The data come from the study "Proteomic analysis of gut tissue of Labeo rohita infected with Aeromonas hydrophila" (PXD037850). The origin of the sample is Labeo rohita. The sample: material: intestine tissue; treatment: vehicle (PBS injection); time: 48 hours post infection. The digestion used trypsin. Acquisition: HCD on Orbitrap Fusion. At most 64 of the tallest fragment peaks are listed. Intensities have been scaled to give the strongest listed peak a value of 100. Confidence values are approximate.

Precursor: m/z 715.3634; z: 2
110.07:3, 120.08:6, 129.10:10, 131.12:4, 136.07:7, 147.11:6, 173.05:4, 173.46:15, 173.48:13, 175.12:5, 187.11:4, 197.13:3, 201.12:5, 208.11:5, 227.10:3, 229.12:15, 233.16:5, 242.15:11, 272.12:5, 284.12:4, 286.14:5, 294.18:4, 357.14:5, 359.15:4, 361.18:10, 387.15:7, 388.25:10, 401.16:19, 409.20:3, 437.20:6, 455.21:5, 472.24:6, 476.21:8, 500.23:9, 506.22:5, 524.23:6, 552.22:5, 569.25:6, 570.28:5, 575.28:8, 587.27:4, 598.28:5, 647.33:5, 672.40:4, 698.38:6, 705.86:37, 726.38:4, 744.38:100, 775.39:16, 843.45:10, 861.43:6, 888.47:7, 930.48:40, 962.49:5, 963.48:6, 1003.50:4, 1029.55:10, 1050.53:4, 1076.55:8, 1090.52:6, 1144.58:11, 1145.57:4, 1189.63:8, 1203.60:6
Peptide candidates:
* GDIDVSVPSGDAGLK (99%)
Modified residues: none | Formula: C60H100N16O24 | Theoretical neutral mass: 1428.7096 Da | Mass error: +1.8 ppm | Matched intensity: 52% | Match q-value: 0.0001 | From protein: Neuroblast differentiation-associated AHNAK isoform X1 (ROHU_014475, A0A498NU79) | Position in protein: 548-562 | Organism: Labeo rohita | Observed mass: 1428.712 Da | Stretches of unproven order: G1-D2, S9-D11, A12-L14
Assigned peaks:
129.10: y1-H2O
147.11: y1
173.05: b2
187.11: VS internal
197.13: VP internal
201.12: DI-CO internal
229.12: DI internal
242.15: AGL internal
286.14: b3
357.14: PSGD internal
388.25: y4
401.16: b4
472.24: a5
500.23: b5
569.25: b6-H2O
587.27: b6
647.33: y7
726.38: y8-H2O
744.38: y8
843.45: y9
930.48: y10
1029.55: y11
1144.58: y12